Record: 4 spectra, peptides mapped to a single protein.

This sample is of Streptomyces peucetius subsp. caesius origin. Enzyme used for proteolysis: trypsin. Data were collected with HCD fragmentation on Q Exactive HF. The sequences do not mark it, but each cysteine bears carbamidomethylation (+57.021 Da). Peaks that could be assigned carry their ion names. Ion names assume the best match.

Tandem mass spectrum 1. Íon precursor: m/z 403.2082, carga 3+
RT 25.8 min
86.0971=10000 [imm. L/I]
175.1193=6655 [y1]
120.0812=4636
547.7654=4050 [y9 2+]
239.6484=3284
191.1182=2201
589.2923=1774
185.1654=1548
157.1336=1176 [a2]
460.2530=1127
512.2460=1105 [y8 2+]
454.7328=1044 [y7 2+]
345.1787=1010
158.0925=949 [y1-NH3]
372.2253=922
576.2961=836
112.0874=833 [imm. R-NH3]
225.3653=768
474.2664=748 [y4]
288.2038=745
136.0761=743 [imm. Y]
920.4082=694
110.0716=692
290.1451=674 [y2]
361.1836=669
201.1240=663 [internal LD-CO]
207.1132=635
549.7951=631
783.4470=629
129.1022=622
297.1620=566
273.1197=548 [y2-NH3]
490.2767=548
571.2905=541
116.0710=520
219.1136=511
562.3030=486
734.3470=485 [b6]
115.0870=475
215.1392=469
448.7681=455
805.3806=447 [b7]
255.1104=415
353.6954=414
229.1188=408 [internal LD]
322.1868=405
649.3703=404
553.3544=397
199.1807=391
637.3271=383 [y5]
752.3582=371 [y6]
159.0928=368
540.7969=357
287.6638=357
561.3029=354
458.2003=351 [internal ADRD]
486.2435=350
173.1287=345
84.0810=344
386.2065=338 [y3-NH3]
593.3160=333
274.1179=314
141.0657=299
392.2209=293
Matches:
1. LADRDYALDR [99%]

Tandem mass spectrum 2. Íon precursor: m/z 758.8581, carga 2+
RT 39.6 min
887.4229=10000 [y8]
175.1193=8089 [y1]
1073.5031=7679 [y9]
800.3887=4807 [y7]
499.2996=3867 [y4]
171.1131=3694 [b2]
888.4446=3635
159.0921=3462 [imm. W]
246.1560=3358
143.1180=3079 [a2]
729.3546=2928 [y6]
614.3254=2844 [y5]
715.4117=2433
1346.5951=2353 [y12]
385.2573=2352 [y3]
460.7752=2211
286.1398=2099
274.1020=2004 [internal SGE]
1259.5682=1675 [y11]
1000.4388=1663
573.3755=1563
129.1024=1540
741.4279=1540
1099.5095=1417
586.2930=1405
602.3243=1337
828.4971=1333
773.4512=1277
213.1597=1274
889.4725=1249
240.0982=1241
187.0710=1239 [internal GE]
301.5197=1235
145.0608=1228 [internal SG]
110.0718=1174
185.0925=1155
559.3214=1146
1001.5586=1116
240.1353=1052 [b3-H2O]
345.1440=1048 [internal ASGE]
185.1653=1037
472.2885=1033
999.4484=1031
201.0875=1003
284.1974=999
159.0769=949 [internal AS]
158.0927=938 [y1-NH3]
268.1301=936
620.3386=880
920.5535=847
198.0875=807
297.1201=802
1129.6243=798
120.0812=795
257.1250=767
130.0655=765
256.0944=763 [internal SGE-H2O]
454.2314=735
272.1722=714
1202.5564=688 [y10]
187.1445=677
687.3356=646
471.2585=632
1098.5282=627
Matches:
1. VASGEWSADDNPLR [99%]
Another precursor seems to contribute: MEQQLDTLSPVTR, 2+, precursor 759.38. Ions: y4 = 472.2885; y5 = 559.3214; y7 = 773.4512; y9 = 1001.5586; y10 = 1129.6243

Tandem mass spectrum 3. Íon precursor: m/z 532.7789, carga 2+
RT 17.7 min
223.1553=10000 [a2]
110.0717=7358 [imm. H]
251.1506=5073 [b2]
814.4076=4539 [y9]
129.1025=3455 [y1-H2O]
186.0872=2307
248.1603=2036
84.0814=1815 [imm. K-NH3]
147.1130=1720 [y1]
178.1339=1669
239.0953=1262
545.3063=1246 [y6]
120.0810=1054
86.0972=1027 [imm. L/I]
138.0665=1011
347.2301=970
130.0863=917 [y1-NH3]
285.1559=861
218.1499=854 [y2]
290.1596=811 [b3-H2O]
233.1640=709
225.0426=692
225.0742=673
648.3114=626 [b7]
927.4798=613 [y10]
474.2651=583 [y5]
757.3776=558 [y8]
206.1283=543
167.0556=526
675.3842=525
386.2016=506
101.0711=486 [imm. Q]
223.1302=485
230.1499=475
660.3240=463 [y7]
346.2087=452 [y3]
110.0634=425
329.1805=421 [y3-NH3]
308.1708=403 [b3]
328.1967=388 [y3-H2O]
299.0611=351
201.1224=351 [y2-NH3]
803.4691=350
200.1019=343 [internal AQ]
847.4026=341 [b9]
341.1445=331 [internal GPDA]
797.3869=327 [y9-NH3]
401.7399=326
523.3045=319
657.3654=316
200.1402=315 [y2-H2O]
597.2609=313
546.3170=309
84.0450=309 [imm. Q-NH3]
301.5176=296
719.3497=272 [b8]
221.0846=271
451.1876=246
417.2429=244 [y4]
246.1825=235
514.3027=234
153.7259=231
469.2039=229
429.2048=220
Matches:
1. HIGPDAGAQAK [99%]

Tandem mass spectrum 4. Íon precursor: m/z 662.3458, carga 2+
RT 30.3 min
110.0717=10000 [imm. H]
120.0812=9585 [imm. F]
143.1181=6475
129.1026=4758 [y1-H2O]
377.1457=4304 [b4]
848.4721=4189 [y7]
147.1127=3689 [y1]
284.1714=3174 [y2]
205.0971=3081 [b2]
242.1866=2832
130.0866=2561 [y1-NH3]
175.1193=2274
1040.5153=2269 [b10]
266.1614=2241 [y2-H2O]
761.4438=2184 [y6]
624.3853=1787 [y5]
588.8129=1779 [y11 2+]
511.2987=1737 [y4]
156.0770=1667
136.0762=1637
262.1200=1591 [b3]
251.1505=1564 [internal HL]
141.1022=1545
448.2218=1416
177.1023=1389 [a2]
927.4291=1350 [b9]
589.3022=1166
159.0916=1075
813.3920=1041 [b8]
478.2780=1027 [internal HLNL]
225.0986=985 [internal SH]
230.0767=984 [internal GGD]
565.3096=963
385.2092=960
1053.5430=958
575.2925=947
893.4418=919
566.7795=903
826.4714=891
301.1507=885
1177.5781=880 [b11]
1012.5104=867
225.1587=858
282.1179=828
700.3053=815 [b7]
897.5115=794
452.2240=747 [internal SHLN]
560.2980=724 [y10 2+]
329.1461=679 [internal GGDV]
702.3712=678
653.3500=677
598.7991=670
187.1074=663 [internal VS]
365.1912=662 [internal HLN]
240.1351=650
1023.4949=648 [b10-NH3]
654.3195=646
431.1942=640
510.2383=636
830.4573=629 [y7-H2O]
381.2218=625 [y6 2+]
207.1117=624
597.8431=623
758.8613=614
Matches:
1. FGGDVSHLNLHK [99%]

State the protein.
Glycine dehydrogenase (decarboxylating) (gcvP, A0ABY6I1X6).

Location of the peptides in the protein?
HIGPDAGAQAK (21-31), LADRDYALDR (496-505), FGGDVSHLNLHK (698-709), VASGEWSADDNPLR (886-899).

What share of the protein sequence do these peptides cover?
They cover 5% of the protein, 47 of its 961 residues.